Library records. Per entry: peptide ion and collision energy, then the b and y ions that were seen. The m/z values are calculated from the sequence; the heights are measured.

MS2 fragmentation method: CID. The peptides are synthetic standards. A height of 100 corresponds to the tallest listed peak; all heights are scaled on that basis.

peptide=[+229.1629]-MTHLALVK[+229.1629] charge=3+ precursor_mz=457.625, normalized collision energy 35
```text
- 294.718 ... 2 [y3^2]
- 300.162 ... 21 [b3^2]
- 356.704 ... 34 [b4^2]
- 376.276 ... 31 [y1]
- 386.778 ... 2 [y5^2]
- 392.223 ... 100 [b5^2]
- 448.765 ... 55 [b6^2]
- 462.258 ... 1 [b2]
- 475.344 ... 41 [y2]
- 498.299 ... 17 [b7^2]
- 588.428 ... 34 [y3]
- 599.317 ... 22 [b3]
- 659.465 ... 24 [y4]
- 712.401 ... 2 [b4]
- 772.549 ... 1 [y5]
- 783.438 ... 1 [b5]
```

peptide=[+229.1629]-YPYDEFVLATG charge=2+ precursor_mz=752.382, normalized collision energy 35
```text
- 1044.488 ... 40 [b6]
- 1143.556 ... 100 [b7]
- 1256.640 ... 60 [b8]
```

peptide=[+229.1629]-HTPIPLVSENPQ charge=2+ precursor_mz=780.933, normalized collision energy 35
```text
- 244.129 ... 36 [y2]
- 358.172 ... 26 [y3]
- 367.229 ... 3 [b1]
- 444.779 ... 6 [b6^2]
- 468.277 ... 45 [b2]
- 487.215 ... 3 [y4]
- 494.313 ... 12 [b7^2]
- 537.829 ... 4 [b8^2]
- 565.330 ... 3 [b3]
- 574.247 ... 14 [y5]
- 602.350 ... 100 [b9^2]
- 659.372 ... 35 [b10^2]
- 673.315 ... 14 [y6]
- 678.414 ... 72 [b4]
- 707.898 ... 19 [b11^2]
- 786.399 ... 3 [y7]
- 883.452 ... 43 [y8]
- 888.550 ... 23 [b6]
- 987.619 ... 67 [b7]
- 996.536 ... 4 [y9]
- 1074.651 ... 6 [b8]
- 1093.589 ... 9 [y10]
- 1194.636 ... 4 [y11]
- 1203.693 ... 54 [b9]
- 1317.736 ... 77 [b10]
```

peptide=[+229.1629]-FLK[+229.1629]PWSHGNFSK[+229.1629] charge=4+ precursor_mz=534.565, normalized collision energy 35
```text
- 305.692 ... 2 [y3^2]
- 376.276 ... 21 [y1]
- 377.239 ... 5 [b1]
- 424.294 ... 12 [b3^2]
- 452.273 ... 18 [b7^3]
- 459.753 ... 6 [y6^2]
- 463.308 ... 48 [y2]
- 471.280 ... 38 [b8^3]
- 472.820 ... 4 [b4^2]
- 490.323 ... 1 [b2]
- 503.269 ... 7 [y7^2]
- 509.294 ... 100 [b9^3]
- 549.312 ... 21 [y10^3]
- 558.317 ... 25 [b10^3]
- 565.860 ... 22 [b5^2]
- 587.328 ... 9 [b11^3]
- 596.309 ... 3 [y8^2]
- 609.376 ... 66 [b6^2]
- 610.376 ... 42 [y3]
- 644.835 ... 3 [y9^2]
- 677.905 ... 34 [b7^2]
- 706.416 ... 6 [b8^2]
- 724.419 ... 15 [y4]
- 763.438 ... 7 [b9^2]
- 781.441 ... 19 [y5]
```

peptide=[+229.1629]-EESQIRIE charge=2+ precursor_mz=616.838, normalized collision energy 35
```text
- 261.145 ... 3 [y2]
- 359.213 ... 7 [b1]
- 417.246 ... 3 [y3]
- 486.769 ... 100 [b6^2]
- 488.255 ... 32 [b2]
- 530.330 ... 7 [y4]
- 543.311 ... 24 [b7^2]
- 575.287 ... 6 [b3]
- 658.388 ... 2 [y5]
- 703.346 ... 28 [b4]
- 745.420 ... 22 [y6]
- 816.430 ... 13 [b5]
- 874.463 ... 10 [y7]
```

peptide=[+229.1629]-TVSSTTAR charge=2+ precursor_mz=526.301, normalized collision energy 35
```text
- 175.119 ... 68 [y1]
- 246.156 ... 11 [y2]
- 268.145 ... 2 [y5^2]
- 331.218 ... 59 [b1]
- 347.204 ... 11 [y3]
- 430.286 ... 52 [b2]
- 448.251 ... 18 [y4]
- 535.283 ... 13 [y5]
- 604.350 ... 33 [b4]
- 622.315 ... 74 [y6]
- 705.398 ... 59 [b5]
- 721.384 ... 100 [y7]
- 806.446 ... 94 [b6]
- 877.483 ... 92 [b7]
```

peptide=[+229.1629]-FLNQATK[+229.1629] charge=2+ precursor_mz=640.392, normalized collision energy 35
```text
- 338.713 ... 1 [y4^2]
- 376.276 ... 60 [y1]
- 377.239 ... 88 [b1]
- 395.735 ... 2 [y5^2]
- 452.277 ... 1 [y6^2]
- 477.323 ... 51 [y2]
- 490.323 ... 61 [b2]
- 548.361 ... 57 [y3]
- 604.366 ... 50 [b3]
- 676.419 ... 33 [y4]
- 732.424 ... 49 [b4]
- 790.462 ... 100 [y5]
- 803.461 ... 36 [b5]
- 903.546 ... 88 [y6]
- 904.509 ... 63 [b6]
```

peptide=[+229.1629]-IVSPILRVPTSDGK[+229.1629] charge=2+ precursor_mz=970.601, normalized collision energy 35
```text
- 343.254 ... 10 [b1]
- 376.276 ... 9 [y1]
- 433.297 ... 65 [y2]
- 442.323 ... 12 [b2]
- 504.842 ... 3 [b7^2]
- 529.355 ... 12 [b3]
- 548.324 ... 4 [y3]
- 601.359 ... 3 [y9^2]
- 602.903 ... 1 [b9^2]
- 626.407 ... 3 [b4]
- 635.356 ... 4 [y4]
- 653.426 ... 3 [b10^2]
- 696.942 ... 4 [b11^2]
- 706.427 ... 4 [y11^2]
- 736.404 ... 1 [y5]
- 739.492 ... 9 [b5]
- 749.943 ... 7 [y12^2]
- 754.456 ... 52 [b12^2]
- 782.967 ... 10 [b13^2]
- 799.477 ... 13 [y13^2]
- 833.457 ... 20 [y6]
- 852.576 ... 9 [b6]
- 932.525 ... 16 [y7]
- 1008.677 ... 10 [b7]
- 1088.626 ... 7 [y8]
- 1107.745 ... 6 [b8]
- 1201.710 ... 3 [y9]
- 1204.798 ... 3 [b9]
- 1305.846 ... 3 [b10]
- 1392.878 ... 3 [b11]
- 1411.847 ... 17 [y11]
- 1498.879 ... 9 [y12]
- 1507.905 ... 100 [b12]
- 1564.926 ... 16 [b13]
- 1597.948 ... 13 [y13]
```

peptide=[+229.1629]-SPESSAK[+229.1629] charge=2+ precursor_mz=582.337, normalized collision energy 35
```text
- 317.202 ... 44 [b1]
- 376.276 ... 12 [y1]
- 424.240 ... 5 [y6^2]
- 447.313 ... 8 [y2]
- 534.345 ... 11 [y3]
- 543.298 ... 22 [b3]
- 621.377 ... 31 [y4]
- 630.330 ... 5 [b4]
- 717.362 ... 5 [b5]
- 750.419 ... 6 [y5]
- 788.399 ... 7 [b6]
- 847.472 ... 100 [y6]
```

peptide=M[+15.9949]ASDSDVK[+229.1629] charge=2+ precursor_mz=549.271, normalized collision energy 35
```text
- 219.080 ... 26 [b2]
- 306.112 ... 8 [b3]
- 339.205 ... 2 [y4^2]
- 376.276 ... 100 [y1]
- 421.139 ... 19 [b4]
- 440.235 ... 3 [y6^2]
- 475.344 ... 44 [y2]
- 508.171 ... 28 [b5]
- 590.371 ... 31 [y3]
- 623.198 ... 24 [b6]
- 677.403 ... 36 [y4]
- 722.266 ... 29 [b7]
- 792.430 ... 38 [y5]
- 879.462 ... 49 [y6]
- 950.499 ... 3 [y7]
```

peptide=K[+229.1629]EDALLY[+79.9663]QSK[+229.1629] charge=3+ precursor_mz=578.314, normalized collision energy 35
```text
- 296.187 ... 4 [y3^2]
- 301.671 ... 2 [b3^2]
- 337.190 ... 2 [b4^2]
- 376.276 ... 100 [y1]
- 393.732 ... 12 [b5^2]
- 417.702 ... 8 [y4^2]
- 450.274 ... 41 [b6^2]
- 463.308 ... 53 [y2]
- 474.244 ... 50 [y5^2]
- 487.308 ... 6 [b2]
- 530.786 ... 22 [y6^2]
- 566.304 ... 26 [y7^2]
- 571.788 ... 14 [b7^2]
- 591.366 ... 29 [y3]
- 602.335 ... 6 [b3]
- 623.818 ... 3 [y8^2]
- 635.818 ... 62 [b8^2]
- 673.372 ... 11 [b4]
- 679.334 ... 82 [b9^2]
- 688.339 ... 3 [y9^2]
- 786.456 ... 39 [b5]
- 834.396 ... 29 [y4]
- 899.540 ... 13 [b6]
- 947.480 ... 4 [y5]
- 1142.570 ... 3 [b7]
```

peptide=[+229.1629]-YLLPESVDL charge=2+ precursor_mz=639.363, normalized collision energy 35
```text
- 247.129 ... 21 [y2]
- 346.197 ... 2 [y3]
- 433.229 ... 6 [y4]
- 506.318 ... 13 [b2]
- 562.272 ... 6 [y5]
- 619.402 ... 100 [b3]
- 659.325 ... 63 [y6]
- 772.409 ... 6 [y7]
- 845.497 ... 17 [b5]
- 932.529 ... 13 [b6]
- 1031.597 ... 46 [b7]
- 1146.624 ... 13 [b8]
```

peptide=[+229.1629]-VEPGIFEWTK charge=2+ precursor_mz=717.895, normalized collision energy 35
```text
- 248.160 ... 24 [y2]
- 329.239 ... 8 [b1]
- 434.240 ... 20 [y3]
- 458.281 ... 39 [b2]
- 489.258 ... 3 [y8^2]
- 563.282 ... 15 [y4]
- 612.355 ... 9 [b4]
- 710.351 ... 16 [y5]
- 725.440 ... 32 [b5]
- 872.508 ... 22 [b6]
- 880.456 ... 5 [y7]
- 977.509 ... 36 [y8]
- 1001.551 ... 100 [b7]
- 1106.552 ... 7 [y9]
- 1187.630 ... 51 [b8]
- 1288.677 ... 10 [b9]
```

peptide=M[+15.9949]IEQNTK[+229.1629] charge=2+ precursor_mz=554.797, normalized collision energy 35
```text
- 261.127 ... 15 [b2]
- 360.216 ... 6 [y4^2]
- 376.276 ... 31 [y1]
- 390.169 ... 15 [b3]
- 477.323 ... 100 [y2]
- 481.279 ... 18 [y6^2]
- 518.228 ... 52 [b4]
- 591.366 ... 27 [y3]
- 632.271 ... 9 [b5]
- 719.425 ... 27 [y4]
- 733.319 ... 16 [b6]
- 848.468 ... 33 [y5]
- 961.552 ... 3 [y6]
```